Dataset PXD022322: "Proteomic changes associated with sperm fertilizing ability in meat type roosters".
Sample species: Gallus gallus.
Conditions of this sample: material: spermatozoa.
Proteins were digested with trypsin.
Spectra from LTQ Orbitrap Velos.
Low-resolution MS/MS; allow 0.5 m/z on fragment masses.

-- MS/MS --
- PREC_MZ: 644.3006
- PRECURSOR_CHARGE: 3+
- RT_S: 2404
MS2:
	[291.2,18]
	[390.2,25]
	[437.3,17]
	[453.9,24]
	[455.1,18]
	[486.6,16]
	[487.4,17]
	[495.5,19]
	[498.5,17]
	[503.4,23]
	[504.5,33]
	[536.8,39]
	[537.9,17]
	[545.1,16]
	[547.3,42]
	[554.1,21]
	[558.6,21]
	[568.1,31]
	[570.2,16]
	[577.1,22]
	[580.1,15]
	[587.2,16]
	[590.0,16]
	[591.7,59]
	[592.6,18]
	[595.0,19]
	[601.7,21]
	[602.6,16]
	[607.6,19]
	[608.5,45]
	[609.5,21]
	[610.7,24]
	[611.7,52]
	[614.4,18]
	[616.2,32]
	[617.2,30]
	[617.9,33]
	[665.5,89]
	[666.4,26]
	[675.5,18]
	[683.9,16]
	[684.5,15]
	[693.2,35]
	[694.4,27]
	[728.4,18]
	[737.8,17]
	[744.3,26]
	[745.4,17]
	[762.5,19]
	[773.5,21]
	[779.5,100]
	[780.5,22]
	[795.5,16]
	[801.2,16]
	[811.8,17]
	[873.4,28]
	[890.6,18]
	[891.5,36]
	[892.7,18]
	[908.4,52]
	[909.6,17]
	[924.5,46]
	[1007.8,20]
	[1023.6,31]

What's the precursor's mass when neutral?
Neutral mass = 3 × (m/z − 1.00728) = 1929.880 Da.

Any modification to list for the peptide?
Yes. To be listed: oxidation on M6 and oxidation on M14.

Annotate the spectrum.
291.2 (y3), 608.5 (y6), 665.5 (y7), 779.5 (y8), 908.4 (y9), 504.5 (y10++), 693.2 (y13++), 547.3 (b5), 795.5 (b7), 924.5 (b8), 1023.6 (b9), 577.1 (b10++), 568.1 (b10-H2O++), 609.5 (y6 iso1), 666.4 (y7 iso1), 780.5 (y8 iso1), 909.6 (y9 iso1)

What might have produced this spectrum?
GKDFVM[Oxidation]TEVENGGM[Oxidation]LGSK, confident, 99%

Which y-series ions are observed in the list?
y3, y6, y7, y8, y9, y10 and y13.

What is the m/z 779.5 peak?
m/z 779.5 corresponds to y8, i.e. the last 8 residues (NGGMLGSK), charge 1+.

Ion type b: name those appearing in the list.
b5, b7, b8, b9 and b10.

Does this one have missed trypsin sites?
1, after K2.